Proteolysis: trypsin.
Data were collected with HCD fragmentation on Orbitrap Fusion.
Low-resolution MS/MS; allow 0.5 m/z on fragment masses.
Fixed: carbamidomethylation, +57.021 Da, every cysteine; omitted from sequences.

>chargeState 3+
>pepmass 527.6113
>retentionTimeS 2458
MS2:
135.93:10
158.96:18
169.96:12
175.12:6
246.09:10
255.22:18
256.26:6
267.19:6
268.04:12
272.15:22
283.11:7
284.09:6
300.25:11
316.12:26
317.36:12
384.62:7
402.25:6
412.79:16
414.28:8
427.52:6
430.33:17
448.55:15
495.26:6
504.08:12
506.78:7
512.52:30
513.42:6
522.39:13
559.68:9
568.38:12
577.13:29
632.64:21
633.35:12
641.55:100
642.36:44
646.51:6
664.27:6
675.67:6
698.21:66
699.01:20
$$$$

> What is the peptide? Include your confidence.
WLEEQAPERVPAR
Match confidence: 0.99

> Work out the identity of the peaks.
175.12 [y1], 246.09 [y2], 412.79 [y7^2+], 448.55 [y8^2+], 512.52 [y9^2+], 577.13 [y10^2+], 641.55 [y11^2+], 698.21 [y12^2+], 300.25 [b2], 272.15 [a2], 158.96 [imm. W]

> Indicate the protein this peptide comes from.
Poly(3-hydroxyalkanoate) polymerase (phaC, P52070), residues 571 to 583; number of other genes with the same peptide: 1.